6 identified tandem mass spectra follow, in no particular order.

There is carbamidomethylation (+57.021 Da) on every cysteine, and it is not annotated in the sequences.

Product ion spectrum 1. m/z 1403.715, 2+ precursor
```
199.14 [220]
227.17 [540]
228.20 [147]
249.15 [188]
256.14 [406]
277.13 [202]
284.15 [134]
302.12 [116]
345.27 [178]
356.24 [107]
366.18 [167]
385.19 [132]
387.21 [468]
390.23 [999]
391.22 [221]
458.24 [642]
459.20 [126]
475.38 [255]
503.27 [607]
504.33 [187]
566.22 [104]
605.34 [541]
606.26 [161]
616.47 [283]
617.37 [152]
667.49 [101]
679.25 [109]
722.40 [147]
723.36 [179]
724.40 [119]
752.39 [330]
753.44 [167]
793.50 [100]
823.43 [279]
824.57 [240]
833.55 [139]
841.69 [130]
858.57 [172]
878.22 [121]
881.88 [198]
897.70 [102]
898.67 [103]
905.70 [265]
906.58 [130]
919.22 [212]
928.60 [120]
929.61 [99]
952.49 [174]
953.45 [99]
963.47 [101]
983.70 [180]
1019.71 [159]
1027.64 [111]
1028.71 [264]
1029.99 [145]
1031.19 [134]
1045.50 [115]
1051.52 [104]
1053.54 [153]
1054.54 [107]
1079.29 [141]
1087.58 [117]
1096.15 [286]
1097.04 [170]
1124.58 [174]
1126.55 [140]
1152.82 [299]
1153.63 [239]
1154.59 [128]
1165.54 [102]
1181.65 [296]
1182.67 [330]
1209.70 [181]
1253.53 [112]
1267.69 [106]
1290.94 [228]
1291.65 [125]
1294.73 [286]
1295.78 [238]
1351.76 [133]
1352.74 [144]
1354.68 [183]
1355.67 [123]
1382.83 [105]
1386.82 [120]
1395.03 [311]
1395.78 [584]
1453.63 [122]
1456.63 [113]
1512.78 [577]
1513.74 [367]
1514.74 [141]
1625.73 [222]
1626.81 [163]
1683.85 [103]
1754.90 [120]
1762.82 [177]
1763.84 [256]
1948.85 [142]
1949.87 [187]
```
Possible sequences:
1. ILYLINQGEHLGTTEATEAFFAMTK(+8.01): 99%
Taxon: Homo sapiens
Observed mass: 2805.415 Da
Assigned peaks: 199.14: a2 | 227.17: b2 | 256.14: y2 | 387.21: y3 | 390.23: b3 | 391.22: b3 iso1 | 458.24: y4 | 459.20: y4 iso1 | 475.38: a4 | 503.27: b4 | 504.33: b4 iso1 | 605.34: y5 | 606.26: y5 iso1 | 616.47: b5 | 617.37: b5 iso1 | 752.39: y6 | 753.44: y6 iso1 | 823.43: y7 | 858.57: b7 | 952.49: y8 | 953.45: y8 iso1 | 1027.64: b9-NH3 | 1053.54: y9 | 1054.54: y9 iso1 | 1096.15: y20^2+ | 1124.58: y10 | 1152.82: y21^2+ | 1181.65: b10 | 1253.53: y11 | 1294.73: b11 | 1295.78: b11 iso1 | 1351.76: b12 | 1354.68: y12 | 1355.67: y12 iso1 | 1395.03: p-H2O^2+ | 1512.78: y14 | 1513.74: y14 iso1 | 1625.73: y15 | 1626.81: y15 iso1 | 1762.82: y16 | 1948.85: y18 | 1949.87: y18 iso1

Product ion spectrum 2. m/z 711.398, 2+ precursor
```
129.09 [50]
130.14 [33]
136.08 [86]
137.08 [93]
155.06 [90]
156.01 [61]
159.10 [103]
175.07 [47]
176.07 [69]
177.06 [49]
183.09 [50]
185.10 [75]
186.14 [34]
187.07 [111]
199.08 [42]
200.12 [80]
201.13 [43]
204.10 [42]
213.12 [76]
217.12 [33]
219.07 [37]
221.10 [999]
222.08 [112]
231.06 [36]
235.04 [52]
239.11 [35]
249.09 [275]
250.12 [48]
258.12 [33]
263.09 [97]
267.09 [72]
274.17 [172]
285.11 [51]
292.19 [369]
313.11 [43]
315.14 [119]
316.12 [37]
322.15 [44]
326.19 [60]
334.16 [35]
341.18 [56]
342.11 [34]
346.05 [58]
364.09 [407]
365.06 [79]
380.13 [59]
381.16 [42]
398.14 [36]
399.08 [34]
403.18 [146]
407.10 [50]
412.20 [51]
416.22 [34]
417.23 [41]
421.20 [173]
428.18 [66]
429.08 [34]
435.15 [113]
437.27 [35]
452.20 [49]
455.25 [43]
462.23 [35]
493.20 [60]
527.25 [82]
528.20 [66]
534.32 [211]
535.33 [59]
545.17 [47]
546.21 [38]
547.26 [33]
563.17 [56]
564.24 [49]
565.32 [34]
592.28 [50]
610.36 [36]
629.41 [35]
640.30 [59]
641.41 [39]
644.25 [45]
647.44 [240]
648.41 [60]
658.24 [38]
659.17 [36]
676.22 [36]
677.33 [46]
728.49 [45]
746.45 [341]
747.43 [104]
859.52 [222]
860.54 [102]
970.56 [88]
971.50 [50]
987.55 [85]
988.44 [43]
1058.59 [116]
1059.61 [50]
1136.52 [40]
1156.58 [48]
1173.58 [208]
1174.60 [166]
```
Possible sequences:
1. TFDAQIVIIEHK(+8.01): 99%
Taxon: Homo sapiens
Observed mass: 1420.781 Da
Assigned peaks: 137.08: y1-H2O | 155.06: y1 | 221.10: a2 | 231.06: b2-H2O | 249.09: b2 | 274.17: y2-H2O | 292.19: y2 | 346.05: b3-H2O | 364.09: b3 | 365.06: b3 iso1 | 403.18: y3-H2O | 407.10: a4 | 417.23: b4-H2O | 421.20: y3 | 435.15: b4 | 534.32: y4 | 545.17: b5-H2O | 563.17: b5 | 629.41: y5-H2O | 647.44: y5 | 648.41: y5 iso1 | 658.24: b6-H2O | 676.22: b6 | 728.49: y6-H2O | 746.45: y6 | 747.43: y6 iso1 | 859.52: y7 | 860.54: y7 iso1 | 970.56: y8-NH3 | 971.50: y8-NH3 iso1 | 987.55: y8 | 988.44: y8 iso1 | 1058.59: y9 | 1059.61: y9 iso1 | 1156.58: y10-NH3 | 1173.58: y10 | 1174.60: y10 iso1

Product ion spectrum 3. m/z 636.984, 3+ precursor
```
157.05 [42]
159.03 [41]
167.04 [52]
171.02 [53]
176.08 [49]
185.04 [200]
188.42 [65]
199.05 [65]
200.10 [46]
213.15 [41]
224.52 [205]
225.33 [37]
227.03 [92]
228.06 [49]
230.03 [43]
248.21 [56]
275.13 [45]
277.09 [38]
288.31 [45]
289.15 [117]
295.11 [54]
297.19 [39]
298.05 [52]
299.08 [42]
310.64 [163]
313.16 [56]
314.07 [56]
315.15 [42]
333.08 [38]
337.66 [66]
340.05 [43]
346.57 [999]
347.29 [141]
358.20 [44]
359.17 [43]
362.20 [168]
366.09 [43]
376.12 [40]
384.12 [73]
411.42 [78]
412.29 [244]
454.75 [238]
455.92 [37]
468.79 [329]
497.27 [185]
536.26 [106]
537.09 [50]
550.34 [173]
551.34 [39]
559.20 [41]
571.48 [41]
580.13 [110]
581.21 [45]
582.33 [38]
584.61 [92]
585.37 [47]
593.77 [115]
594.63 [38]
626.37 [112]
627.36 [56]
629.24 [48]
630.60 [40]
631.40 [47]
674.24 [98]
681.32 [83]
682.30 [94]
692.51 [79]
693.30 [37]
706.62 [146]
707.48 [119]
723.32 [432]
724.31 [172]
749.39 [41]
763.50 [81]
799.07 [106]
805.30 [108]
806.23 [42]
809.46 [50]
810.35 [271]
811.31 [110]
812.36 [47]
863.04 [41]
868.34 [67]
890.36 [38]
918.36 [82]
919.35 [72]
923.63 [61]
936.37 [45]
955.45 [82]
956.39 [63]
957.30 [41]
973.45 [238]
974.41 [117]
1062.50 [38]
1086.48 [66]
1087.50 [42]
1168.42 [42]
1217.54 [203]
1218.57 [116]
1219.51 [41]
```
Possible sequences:
1. R(+10.01)R(+10.01)DEDMLYSPELAQR(+10.01): 99%
Taxon: Homo sapiens
Observed mass: 1907.930 Da
Assigned peaks: 185.04: y1 | 224.52: b3^2+ | 289.15: b4^2+ | 295.11: y2-H2O | 313.16: y2 | 333.08: b2 | 346.57: b5^2+ | 362.20: y6^2+ | 384.12: y3 | 412.29: b6^2+ | 468.79: b7^2+ | 497.27: y4 | 550.34: b8^2+ | 559.20: b4-H2O | 584.61: b9-H2O^2+ | 593.77: b9^2+ | 626.37: y5 | 627.36: y5 iso1 | 674.24: b5-H2O | 706.62: b11^2+ | 723.32: y6 | 724.31: y6 iso1 | 763.50: b12^2+ | 799.07: b13^2+ | 805.30: b6-H2O | 810.35: y7 | 811.31: y7 iso1 | 918.36: b7-H2O | 936.37: b7 | 955.45: y8-H2O | 973.45: y8 | 974.41: y8 iso1 | 1086.48: y9 | 1087.50: y9 iso1 | 1168.42: b9-H2O | 1217.54: y10 | 1218.57: y10 iso1

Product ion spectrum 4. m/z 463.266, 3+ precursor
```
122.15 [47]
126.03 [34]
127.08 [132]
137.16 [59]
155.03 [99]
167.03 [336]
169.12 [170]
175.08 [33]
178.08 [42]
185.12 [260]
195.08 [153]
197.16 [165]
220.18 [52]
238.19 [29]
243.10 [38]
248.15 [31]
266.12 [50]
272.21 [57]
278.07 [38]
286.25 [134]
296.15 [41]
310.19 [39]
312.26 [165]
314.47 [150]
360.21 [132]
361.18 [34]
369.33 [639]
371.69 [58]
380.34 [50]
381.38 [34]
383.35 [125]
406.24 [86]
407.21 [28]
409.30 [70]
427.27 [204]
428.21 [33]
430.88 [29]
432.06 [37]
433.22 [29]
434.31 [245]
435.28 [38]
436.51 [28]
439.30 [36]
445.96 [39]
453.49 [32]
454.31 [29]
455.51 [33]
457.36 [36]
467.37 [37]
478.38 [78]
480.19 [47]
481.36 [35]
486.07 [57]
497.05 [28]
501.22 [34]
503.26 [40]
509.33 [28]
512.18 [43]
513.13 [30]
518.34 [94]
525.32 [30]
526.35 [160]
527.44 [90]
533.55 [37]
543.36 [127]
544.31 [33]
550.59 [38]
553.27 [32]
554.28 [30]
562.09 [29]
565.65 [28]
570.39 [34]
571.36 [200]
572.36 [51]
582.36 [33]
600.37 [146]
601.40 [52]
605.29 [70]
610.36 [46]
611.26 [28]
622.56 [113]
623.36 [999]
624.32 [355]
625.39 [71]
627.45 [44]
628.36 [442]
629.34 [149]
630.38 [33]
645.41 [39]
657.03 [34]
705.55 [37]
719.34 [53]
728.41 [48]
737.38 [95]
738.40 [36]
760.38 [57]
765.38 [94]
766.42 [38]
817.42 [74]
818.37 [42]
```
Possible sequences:
1. R(+10.01)VPAHGHPVIER(+10.01): 99%
Taxon: Homo sapiens
Observed mass: 1386.776 Da
Assigned peaks: 167.03: y1-H2O | 185.12: y1 | 238.19: a2 | 266.12: b2 | 286.25: b5^2+ | 296.15: y2-H2O | 312.26: y5^2+ | 383.35: b7^2+ | 427.27: y3 | 428.21: y3 iso1 | 434.31: b4 | 435.28: b4 iso1 | 526.35: y4 | 543.36: a5 | 571.36: b5 | 572.36: b5 iso1 | 623.36: y5 | 624.32: y5 iso1 | 628.36: b6 | 629.34: b6 iso1 | 760.38: y6 | 765.38: b7 | 766.42: b7 iso1 | 817.42: y7 | 818.37: y7 iso1

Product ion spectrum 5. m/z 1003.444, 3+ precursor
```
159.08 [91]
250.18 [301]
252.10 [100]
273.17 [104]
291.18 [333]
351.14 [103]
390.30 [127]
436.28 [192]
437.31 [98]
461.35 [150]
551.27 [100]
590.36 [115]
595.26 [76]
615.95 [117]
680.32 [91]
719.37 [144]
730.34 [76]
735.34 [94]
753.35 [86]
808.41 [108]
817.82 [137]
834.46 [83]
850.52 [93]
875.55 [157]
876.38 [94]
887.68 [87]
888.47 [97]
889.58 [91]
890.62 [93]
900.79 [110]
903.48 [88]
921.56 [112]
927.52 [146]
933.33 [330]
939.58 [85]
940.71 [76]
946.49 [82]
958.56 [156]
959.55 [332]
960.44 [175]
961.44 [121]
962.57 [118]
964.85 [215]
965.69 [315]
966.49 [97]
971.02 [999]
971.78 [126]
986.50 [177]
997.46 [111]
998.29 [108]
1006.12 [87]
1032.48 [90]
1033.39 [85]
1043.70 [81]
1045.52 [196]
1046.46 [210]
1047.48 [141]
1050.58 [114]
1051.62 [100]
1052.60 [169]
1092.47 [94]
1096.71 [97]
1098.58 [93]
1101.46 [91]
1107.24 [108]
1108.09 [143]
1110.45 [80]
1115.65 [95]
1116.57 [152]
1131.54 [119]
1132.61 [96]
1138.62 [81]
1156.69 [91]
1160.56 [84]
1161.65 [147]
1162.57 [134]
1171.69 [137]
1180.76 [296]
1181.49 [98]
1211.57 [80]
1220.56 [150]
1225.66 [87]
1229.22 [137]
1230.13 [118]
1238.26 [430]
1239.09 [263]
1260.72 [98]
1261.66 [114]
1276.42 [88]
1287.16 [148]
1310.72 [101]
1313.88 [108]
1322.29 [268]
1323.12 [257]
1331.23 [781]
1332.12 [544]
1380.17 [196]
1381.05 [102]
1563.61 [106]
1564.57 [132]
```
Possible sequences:
1. IK(+8.01)WDEQTSNTK(+8.01)GDDDEES(+79.97)DEEAVK(+8.01)K(+8.01): 99%
Taxon: Homo sapiens
Observed mass: 3007.310 Da
Assigned peaks: 159.08: immonium W | 250.18: b2 | 273.17: y2-H2O | 291.18: y2 | 390.30: y3 | 436.28: b3 | 461.35: y4 | 551.27: b4 | 590.36: y5 | 680.32: b5 | 719.37: y6 | 808.41: b6 | 834.46: y7 | 875.55: b15^2+ | 903.48: y8-H3PO4 | 933.33: y24-H3PO4^3+ | 965.69: y24^3+ | 971.02: p-H3PO4^3+ | 1032.48: y9-H3PO4 | 1050.58: y18^2+ | 1096.71: b19-H3PO4^2+ | 1110.45: b9 | 1180.76: y21-H3PO4^2+ | 1211.57: b10 | 1225.66: b21-H3PO4^2+ | 1238.26: y22-H3PO4^2+ | 1287.16: y22^2+ | 1331.23: y23-H3PO4^2+ | 1380.17: y23^2+ | 1563.61: y14-H3PO4

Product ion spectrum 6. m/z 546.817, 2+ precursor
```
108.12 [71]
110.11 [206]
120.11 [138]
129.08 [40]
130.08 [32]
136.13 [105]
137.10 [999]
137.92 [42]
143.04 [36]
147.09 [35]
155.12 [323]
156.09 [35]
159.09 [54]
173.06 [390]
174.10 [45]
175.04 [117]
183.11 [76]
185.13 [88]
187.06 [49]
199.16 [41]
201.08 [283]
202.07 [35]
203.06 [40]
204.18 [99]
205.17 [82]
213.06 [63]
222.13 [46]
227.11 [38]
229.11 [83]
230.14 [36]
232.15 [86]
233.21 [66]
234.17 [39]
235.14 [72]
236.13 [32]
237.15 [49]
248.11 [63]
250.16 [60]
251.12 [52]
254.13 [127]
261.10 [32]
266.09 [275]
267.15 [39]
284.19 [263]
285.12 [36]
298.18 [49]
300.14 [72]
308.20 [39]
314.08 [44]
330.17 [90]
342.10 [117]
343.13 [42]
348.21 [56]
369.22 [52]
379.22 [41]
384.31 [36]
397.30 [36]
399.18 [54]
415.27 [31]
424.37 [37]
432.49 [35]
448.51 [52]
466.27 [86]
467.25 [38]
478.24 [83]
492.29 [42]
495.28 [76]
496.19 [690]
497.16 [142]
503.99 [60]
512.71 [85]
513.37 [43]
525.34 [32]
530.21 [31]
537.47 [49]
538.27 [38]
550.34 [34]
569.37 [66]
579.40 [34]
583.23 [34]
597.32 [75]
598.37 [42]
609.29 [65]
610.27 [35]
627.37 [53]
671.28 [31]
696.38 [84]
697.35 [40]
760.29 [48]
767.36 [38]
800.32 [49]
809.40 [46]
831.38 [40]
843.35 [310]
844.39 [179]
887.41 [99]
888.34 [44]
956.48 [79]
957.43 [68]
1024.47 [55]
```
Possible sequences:
1. K(+8.01)IFSIPDEK(+8.01): 99%
Taxon: Homo sapiens
Observed mass: 1091.619 Da
Assigned peaks: 120.11: immonium F | 137.10: y1-H2O | 155.12: y1 | 222.13: a2 | 232.15: b2-H2O | 250.16: b2 | 266.09: y2-H2O | 284.19: y2 | 369.22: a3 | 379.22: b3-H2O | 397.30: b3 | 399.18: y3 | 466.27: b4-H2O | 478.24: y4-H2O | 496.19: y4 | 497.16: y4 iso1 | 579.40: b5-H2O | 597.32: b5 | 609.29: y5 | 696.38: y6 | 697.35: y6 iso1 | 809.40: b7 | 843.35: y7 | 844.39: y7 iso1 | 956.48: y8

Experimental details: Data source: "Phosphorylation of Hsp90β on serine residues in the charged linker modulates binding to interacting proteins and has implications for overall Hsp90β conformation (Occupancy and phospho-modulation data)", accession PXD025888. Taxon: Homo sapiens. Acquisition instrument: Orbitrap Fusion. Fragment tolerance: 0.5 m/z.